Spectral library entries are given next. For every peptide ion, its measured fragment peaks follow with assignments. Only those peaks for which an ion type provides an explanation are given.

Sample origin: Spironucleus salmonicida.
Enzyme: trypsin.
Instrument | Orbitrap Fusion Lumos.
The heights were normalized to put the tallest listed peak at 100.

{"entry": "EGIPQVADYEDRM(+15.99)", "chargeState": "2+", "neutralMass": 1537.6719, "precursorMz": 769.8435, "mz_array": [187.0703,198.1224,226.1173,322.1512,325.1851,396.2216,437.1791,511.2497,562.7346,566.2214,588.2673,611.2590,620.2650,665.2877,729.2854,780.3154,844.3105,851.3510,915.3466,950.4136,1014.4141,1142.4760,1175.5284,1239.5314], "intensity_array": [9,5,86,16,30,8,7,21,9,9,11,7,100,20,48,9,42,37,97,60,100,20,58,65], "label": ["b2+","internal PQ-CO","internal PQ","y2+","internal PQV","internal GIPQ","y3+","internal PQVAD","y9-H2O++","y4+","y10-CH4SO++","y10-H2O++","y10++","y5-CH4SO+","y5+","y6-CH4SO+","y6+","y7-CH4SO+","y7+","y8-CH4SO+","y8+","y9+","y10-CH4SO+","y10+"]}
Certainty: 0.99

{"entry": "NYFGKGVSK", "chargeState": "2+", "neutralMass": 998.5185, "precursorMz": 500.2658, "mz_array": [120.0807,129.1023,130.0863,136.0757,147.1128,187.1073,234.1445,250.1184,278.1132,342.2139,361.7123,390.2344,443.2452,491.7525,575.3522,704.4062,722.4180], "intensity_array": [21,11,3,32,5,4,10,77,7,5,9,21,21,22,40,7,100], "label": ["immonium F","y1-H2O+","y1-NH3+","immonium Y","y1+","y4-NH3++","y2+","a2+","b2+","internal GKGV","y7++","y4+","y8++","parent-NH3++","y6+","y7-H2O+","y7+"]}
Certainty: 0.99

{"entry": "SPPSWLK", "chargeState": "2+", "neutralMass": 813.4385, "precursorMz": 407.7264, "mz_array": [129.1016,130.0857,147.1121,157.0965,159.0909,185.0914,260.1957,272.1743,274.1175,300.1683,315.6822,353.1591,364.2088,371.1698,446.2743,484.2533,533.3056,612.3455,630.3577,727.4067], "intensity_array": [7,4,6,47,11,17,7,5,2,2,4,17,19,29,9,11,14,6,100,4], "label": ["y1-H2O+","y1-NH3+","y1+","a2+","immonium W","b2+","y2+","internal WL-CO","internal SW","internal WL","y5++","internal PSW-H2O","y6++","internal PSW","y3+","internal PSWL","y4+","y5-H2O+","y5+","y6+"]}
Certainty: 0.99

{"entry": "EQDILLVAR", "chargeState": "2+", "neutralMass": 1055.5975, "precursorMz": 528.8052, "mz_array": [171.1116,175.1180,240.0966,246.1544,342.1997,345.2222,355.1227,455.2775,458.3062,468.2071,571.3896,581.2903,684.4722,799.4998], "intensity_array": [4,12,20,14,4,32,38,4,47,6,100,6,27,69], "label": ["internal VA","y1+","b2-H2O+","y2+","internal DIL","y3+","b3-H2O+","y8-H2O++","y4+","b4-H2O+","y5+","b5-H2O+","y6+","y7+"]}
Certainty: 0.99